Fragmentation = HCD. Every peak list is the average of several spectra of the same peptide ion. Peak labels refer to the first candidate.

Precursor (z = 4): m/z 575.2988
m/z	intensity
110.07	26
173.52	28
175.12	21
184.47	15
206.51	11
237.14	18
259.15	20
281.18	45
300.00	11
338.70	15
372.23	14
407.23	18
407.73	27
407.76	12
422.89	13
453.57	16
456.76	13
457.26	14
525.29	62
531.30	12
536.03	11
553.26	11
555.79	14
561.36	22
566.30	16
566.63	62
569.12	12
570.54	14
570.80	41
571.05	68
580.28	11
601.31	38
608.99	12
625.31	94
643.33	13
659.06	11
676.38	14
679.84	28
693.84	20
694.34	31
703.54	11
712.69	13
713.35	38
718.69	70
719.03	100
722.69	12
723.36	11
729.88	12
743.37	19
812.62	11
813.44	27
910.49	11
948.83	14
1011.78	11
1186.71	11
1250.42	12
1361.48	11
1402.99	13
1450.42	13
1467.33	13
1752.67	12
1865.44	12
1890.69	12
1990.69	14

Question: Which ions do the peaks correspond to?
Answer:
175.12 y1
561.36 y3
281.18 y3^2+
676.38 y4
338.70 y4^2+
813.44 y5
407.23 y5^2+
456.76 y6^2+
525.29 y7^2+
566.63 y11^3+
259.15 b1
372.23 b2
601.31 b4
625.31 b8^2+
693.84 b9^2+
743.37 b10^2+
570.80 prec-18^4+
571.05 prec-17^4+
237.14 HV internal
110.07 imm H
457.26 y6^2+ 13C
694.34 b9^2+ 13C

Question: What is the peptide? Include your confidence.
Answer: [iTRAQ4plex]-NINDK[iTRAQ4plex]TC[Carbamidomethyl]DHVHDK[iTRAQ4plex]NR
Confidence in the match: almost certain